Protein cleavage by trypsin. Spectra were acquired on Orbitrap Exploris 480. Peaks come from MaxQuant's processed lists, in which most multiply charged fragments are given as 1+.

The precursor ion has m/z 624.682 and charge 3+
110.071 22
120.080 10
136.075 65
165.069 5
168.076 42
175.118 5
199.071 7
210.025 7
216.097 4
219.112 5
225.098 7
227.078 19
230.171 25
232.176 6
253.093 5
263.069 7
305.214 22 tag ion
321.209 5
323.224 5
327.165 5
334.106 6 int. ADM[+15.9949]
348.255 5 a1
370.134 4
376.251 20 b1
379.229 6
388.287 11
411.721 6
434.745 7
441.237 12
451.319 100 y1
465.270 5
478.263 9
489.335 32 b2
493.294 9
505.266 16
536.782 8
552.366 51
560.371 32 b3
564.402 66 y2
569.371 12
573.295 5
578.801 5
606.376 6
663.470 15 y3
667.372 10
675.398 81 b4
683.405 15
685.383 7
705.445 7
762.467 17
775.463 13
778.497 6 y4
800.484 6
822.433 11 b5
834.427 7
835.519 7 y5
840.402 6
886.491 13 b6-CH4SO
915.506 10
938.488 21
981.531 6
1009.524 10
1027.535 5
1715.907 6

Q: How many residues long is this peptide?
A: Peptide length = 12 residues.

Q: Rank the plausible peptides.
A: {"[+304.2071]-ALADM[+15.9949]QSGDVLK[+304.2071]": "confident"}

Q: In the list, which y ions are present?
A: y1, y2, y3, y4 and y5.

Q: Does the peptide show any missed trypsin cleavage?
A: No site was missed.